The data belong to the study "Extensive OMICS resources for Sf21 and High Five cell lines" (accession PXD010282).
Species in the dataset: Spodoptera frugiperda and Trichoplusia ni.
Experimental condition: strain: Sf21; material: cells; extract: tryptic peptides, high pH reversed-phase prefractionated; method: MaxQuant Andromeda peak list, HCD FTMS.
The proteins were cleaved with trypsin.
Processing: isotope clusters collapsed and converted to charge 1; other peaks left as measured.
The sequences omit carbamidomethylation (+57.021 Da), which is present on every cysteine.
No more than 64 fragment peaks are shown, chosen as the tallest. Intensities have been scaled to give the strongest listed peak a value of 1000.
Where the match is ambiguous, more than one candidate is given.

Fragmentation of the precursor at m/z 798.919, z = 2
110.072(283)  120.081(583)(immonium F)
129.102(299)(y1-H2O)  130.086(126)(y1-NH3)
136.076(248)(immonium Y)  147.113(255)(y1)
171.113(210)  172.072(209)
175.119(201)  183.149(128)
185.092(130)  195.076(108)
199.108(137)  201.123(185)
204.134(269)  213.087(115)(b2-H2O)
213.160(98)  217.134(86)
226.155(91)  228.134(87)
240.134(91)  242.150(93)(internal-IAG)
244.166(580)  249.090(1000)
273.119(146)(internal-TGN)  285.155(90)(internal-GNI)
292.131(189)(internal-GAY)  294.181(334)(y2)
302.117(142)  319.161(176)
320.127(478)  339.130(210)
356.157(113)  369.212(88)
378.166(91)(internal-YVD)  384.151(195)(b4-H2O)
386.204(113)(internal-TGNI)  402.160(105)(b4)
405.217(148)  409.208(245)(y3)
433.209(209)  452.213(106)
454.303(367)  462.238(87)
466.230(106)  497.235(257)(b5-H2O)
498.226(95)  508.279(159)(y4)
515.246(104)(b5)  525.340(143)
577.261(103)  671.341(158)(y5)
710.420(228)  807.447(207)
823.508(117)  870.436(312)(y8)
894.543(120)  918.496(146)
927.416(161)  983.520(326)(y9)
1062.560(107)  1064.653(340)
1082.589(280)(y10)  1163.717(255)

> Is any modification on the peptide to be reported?
No.

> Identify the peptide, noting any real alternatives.
ETGNIVIAGAYVDFK
Probability: 99%